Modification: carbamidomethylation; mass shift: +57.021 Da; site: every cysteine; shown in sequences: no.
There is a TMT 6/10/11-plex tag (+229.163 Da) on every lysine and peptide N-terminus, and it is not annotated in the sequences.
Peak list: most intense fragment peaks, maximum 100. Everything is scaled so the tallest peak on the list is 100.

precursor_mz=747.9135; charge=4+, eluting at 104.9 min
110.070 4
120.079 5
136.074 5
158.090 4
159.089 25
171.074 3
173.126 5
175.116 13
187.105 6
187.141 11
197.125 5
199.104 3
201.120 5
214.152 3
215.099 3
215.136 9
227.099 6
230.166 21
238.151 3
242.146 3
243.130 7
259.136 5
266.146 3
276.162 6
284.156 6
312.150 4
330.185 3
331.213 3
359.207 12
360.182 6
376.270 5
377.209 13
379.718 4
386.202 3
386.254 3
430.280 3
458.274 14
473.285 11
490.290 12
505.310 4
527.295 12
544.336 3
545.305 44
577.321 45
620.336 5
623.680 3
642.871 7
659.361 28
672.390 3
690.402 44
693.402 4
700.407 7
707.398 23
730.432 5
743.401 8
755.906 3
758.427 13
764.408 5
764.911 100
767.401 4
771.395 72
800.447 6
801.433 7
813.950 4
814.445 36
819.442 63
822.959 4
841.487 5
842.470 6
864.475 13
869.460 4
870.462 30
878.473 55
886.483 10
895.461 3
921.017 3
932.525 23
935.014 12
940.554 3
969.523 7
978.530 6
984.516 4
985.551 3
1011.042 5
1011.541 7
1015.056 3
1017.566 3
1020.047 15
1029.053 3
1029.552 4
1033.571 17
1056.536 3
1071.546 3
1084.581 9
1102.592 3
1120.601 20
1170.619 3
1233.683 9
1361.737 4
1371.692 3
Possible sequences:
  EVSPEVWKDVQLSTIELSITTR (confident)
Mods: only the fixed ones
Elemental formula: C128[13C]8H224N30[15N]2O42
Theoretical neutral mass: 2987.6585 Da
Error: -11.2 ppm
Matched intensity: 85%
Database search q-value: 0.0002
Taxon: Mus musculus
Peak identities:
* 764.911 = b9(2+)
* 771.395 = b5
* 819.442 = y7
* 878.473 = b11(2+)
* 577.321 = y5
* 545.305 = b3
* 690.402 = y6
* 814.445 = b10(2+)
* 870.462 = b6
* 659.361 = int(WKD)
* 159.089 = immonium W
* 707.398 = b8(2+)
* 932.525 = y8
* 230.166 = cleaved tag
* 1120.601 = y10
* 1033.571 = y9
* 1020.047 = b14-H2O(2+)
* 458.274 = b2
* 175.116 = y1
* 377.209 = y3
* 758.427 = int(VWKD)
* 935.014 = b12(2+)
* 490.290 = y4
* 359.207 = b1
* 527.295 = b3-H2O
* 473.285 = int(KD)
* 187.141 = int(TI-CO)
* 1233.683 = y11
* 215.136 = int(TI)
* 743.401 = prec-H2O(4+)
* 801.433 = y7-H2O
* 969.523 = b13-H2O(2+)
* 700.407 = int(KDVQ)
* 243.130 = int(IE)
* 978.530 = b13(2+)
* 227.099 = int(PE)
* 842.470 = a6
* 187.105 = int(VS)
* 284.156 = int(VSP)
* 276.162 = y2
* 360.182 = y3-NH3
* 197.125 = int(TI-H2O)
* 173.126 = int(LS-CO)
* 259.136 = y2-NH3
* 201.120 = int(LS)
* 1029.552 = b14(2+) M+1
* 1361.737 = y12
* 869.460 = b11-H2O(2+)
* 984.516 = int(PEVWKD)
* 158.090 = y1-NH3
* 755.906 = b9-H2O(2+)
* 430.280 = a2
* 266.146 = int(VSP-H2O)
* 544.336 = int(WK)
* 331.213 = a1
* 214.152 = int(QL-CO)
* 1102.592 = y10-H2O
* 242.146 = int(QL)
* 215.099 = int(DV)
* 1029.053 = b14(2+)
* 199.104 = int(PE-CO)
* 1056.536 = b7
* 672.390 = y6-H2O

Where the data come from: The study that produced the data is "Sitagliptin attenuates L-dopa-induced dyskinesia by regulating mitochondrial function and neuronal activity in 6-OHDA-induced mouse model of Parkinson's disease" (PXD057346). Sample source (organism): Mus musculus. Recorded for this sample: run type: fraction series; material: striatum; mixed conditions: vehicle + L-dopa and sitagliptin + L-dopa; fraction: fraction 07. Protease used: trypsin. Acquisition details: instrument Orbitrap Exploris 240, fragmentation HCD.